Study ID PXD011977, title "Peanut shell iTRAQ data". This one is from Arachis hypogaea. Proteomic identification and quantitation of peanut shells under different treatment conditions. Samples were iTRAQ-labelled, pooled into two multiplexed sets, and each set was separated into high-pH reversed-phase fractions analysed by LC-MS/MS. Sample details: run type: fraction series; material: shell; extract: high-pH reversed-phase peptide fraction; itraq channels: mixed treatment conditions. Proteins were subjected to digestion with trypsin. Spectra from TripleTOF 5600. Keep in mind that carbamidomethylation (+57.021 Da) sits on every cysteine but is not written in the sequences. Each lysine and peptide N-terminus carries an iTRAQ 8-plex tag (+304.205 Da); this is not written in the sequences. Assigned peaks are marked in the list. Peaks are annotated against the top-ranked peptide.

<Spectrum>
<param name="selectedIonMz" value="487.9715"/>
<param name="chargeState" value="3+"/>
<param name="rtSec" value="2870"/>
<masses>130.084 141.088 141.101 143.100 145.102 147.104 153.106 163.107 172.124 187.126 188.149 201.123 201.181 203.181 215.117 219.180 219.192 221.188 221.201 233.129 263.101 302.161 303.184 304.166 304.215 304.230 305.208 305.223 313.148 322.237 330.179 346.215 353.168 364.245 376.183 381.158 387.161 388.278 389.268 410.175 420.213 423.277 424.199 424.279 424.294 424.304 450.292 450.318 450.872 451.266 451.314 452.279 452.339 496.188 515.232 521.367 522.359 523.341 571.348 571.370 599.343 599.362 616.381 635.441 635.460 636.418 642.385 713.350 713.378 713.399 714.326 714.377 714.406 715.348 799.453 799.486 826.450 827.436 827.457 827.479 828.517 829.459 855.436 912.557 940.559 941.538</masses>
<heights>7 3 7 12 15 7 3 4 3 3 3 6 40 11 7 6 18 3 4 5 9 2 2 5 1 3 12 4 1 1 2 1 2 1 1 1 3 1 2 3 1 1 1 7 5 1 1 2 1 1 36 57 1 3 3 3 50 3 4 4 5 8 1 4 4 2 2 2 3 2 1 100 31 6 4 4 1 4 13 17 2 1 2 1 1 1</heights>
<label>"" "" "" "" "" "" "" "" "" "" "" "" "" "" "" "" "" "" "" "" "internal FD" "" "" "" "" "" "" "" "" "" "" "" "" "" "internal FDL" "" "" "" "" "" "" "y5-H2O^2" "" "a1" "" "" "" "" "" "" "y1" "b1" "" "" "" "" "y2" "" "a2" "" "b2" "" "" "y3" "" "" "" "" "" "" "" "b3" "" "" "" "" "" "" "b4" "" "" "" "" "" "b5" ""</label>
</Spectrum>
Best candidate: FFDLLAK
Reliability: 98%
Modified residues: only the fixed ones
Elemental formula: C57[13C]14H112N14[15N]2O16
Intensity explained: 45%
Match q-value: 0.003